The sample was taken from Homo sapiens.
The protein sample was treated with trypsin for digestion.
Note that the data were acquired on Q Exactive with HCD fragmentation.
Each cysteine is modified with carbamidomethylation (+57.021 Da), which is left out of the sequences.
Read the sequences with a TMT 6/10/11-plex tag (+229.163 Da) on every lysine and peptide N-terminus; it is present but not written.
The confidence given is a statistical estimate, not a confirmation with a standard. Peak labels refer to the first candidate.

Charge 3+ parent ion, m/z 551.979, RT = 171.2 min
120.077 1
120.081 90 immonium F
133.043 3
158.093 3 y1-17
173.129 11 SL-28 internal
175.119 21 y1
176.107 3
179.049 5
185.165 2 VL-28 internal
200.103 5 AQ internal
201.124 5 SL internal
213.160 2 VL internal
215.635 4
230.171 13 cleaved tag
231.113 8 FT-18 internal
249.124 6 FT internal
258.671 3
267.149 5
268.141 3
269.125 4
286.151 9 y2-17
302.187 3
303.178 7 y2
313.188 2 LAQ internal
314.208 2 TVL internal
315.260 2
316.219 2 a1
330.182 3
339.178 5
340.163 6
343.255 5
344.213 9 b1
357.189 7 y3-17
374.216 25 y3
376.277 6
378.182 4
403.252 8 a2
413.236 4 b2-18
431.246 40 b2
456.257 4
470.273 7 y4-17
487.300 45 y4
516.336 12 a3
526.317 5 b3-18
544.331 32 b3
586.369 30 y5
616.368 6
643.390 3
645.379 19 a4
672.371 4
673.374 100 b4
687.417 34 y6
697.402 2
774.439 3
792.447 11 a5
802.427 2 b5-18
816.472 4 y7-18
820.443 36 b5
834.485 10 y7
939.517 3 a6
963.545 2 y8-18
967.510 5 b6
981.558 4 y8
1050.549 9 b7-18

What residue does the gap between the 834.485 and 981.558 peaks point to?
Peak-to-peak difference 147.073; matches phenylalanine (F), residue mass 147.068.

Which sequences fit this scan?
1) NSLEFFTVLAQR (99%)

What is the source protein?
Guanine nucleotide-binding protein-like 3 (GNL3, Q9BVP2), residues 360 to 371.

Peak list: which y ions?
y1, y2, y3, y4, y5, y6, y7 and y8.